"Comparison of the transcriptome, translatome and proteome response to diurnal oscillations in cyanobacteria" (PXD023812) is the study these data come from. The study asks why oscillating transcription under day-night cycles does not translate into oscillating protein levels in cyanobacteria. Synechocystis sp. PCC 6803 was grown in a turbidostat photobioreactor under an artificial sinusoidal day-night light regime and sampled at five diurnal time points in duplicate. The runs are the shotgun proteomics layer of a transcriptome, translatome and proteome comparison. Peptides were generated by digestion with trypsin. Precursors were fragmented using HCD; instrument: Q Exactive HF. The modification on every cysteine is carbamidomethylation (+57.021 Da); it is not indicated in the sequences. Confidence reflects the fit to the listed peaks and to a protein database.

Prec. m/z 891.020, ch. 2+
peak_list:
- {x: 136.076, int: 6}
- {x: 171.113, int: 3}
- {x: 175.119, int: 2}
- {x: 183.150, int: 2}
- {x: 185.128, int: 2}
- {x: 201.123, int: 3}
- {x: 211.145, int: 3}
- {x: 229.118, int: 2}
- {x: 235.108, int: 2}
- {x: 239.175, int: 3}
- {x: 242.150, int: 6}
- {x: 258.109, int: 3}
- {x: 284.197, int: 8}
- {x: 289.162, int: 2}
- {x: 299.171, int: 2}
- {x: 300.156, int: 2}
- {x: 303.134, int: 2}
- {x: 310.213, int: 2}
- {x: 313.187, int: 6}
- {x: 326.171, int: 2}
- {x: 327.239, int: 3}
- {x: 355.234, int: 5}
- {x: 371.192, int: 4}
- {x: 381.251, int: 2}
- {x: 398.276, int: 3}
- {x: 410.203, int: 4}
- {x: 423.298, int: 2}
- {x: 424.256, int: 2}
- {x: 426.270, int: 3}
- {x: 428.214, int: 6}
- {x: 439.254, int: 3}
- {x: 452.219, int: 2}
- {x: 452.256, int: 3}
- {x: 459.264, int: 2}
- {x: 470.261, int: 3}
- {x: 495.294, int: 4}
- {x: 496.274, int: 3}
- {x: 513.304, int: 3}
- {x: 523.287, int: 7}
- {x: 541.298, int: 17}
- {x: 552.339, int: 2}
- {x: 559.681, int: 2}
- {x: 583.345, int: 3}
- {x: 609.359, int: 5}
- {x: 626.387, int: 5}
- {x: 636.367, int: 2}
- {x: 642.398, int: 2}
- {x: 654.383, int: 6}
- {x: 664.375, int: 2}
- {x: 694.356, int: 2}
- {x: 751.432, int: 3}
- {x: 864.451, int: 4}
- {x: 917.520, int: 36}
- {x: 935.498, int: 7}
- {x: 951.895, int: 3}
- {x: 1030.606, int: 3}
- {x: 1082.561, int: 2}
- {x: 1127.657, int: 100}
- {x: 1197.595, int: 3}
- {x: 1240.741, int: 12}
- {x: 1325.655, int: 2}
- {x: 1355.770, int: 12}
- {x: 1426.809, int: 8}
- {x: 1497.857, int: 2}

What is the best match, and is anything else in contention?
LGLAADLPIPGVVIYGGR
Conf.: very high

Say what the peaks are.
{"136.08": "immonium Y", "171.11": "b2", "175.12": "y1", "183.15": "LP-CO internal", "185.13": "LA internal", "201.12": "DL-CO internal", "211.15": "LP internal", "229.12": "DL internal", "242.15": "GLA internal", "258.11": "AAD internal", "284.20": "b3", "289.16": "y3", "300.16": "ADL internal", "313.19": "GLAA internal", "326.17": "DLP internal", "327.24": "a4", "355.23": "b4", "371.19": "LAAD internal", "398.28": "a5", "426.27": "b5", "439.25": "DLPI internal", "459.26": "y9^2", "513.30": "a6", "523.29": "b6-H2O", "541.30": "b6", "626.39": "a7", "636.37": "b7-H2O", "654.38": "b7", "664.38": "y6", "751.43": "b8", "917.52": "y9", "1030.61": "y10", "1127.66": "y11", "1240.74": "y12", "1355.77": "y13", "1426.81": "y14"}